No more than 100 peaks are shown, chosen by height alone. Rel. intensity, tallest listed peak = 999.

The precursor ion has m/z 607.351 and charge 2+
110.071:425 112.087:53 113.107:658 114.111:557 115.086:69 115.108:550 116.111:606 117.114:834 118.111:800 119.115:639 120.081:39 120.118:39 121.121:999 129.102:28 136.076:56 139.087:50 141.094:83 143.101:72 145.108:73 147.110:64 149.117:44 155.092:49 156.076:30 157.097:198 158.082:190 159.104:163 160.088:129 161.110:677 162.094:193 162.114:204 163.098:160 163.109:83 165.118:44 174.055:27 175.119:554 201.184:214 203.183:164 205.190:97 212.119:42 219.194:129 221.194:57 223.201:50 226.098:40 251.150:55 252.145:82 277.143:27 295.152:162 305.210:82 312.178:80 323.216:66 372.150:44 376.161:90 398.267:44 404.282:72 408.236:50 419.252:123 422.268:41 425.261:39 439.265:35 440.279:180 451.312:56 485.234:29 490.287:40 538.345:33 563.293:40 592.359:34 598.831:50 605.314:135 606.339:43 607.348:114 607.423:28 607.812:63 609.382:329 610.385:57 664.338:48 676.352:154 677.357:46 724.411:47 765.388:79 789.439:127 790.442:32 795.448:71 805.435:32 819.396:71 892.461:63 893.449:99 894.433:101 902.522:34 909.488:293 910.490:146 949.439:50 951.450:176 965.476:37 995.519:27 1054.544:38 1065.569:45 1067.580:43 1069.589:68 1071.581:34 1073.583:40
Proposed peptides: {"(+304.21)-NADALLHR": "very strong, 99%"}
Monoisotopic mass: 1212.6882 Da; Share of listed intensity explained: 59%; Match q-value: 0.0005; From protein: Ancillary SecYEG translocon subunit/Cell division coordinator CpoB TPR domain-containing protein (PTTT1_LOCUS40131, A0A8J9SBI4); Protein's organism: Phaeodactylum tricornutum; Measured neutral mass: 1212.687 Da; Stretches of unproven order: none
Identified fragments: reporter ion = 121.121, reporter ion = 117.114, reporter ion = 118.111, reporter ion = 113.107, reporter ion = 119.115, reporter ion = 116.111, reporter ion = 114.111, y1 = 175.119, reporter ion = 115.108, H immonium = 110.071, y5 = 609.382, y2-17 = 295.152, b4 = 676.352, b3 = 605.314, b5 = 789.439, b1 = 419.252, parent(2+) = 607.348, whole tag = 305.210, y2 = 312.178, y7 = 795.448, y5 13C = 610.385, R-17 immonium = 112.087, y3-17 = 408.236, parent-17(2+) = 598.831, y6 = 724.411, b4 13C = 677.357, b2 = 490.287, y3 = 425.261, reporter ion = 120.118, b6 = 902.522, y5-17 = 592.359, y4 = 538.345, b5 13C = 790.442

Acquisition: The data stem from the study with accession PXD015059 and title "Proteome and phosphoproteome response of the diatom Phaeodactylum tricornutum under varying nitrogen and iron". The biological source of the sample is Phaeodactylum tricornutum. Sample conditions: material: cells. Cleavage enzyme: trypsin. The mass spectrometer used for acquisition was LTQ Orbitrap Velos.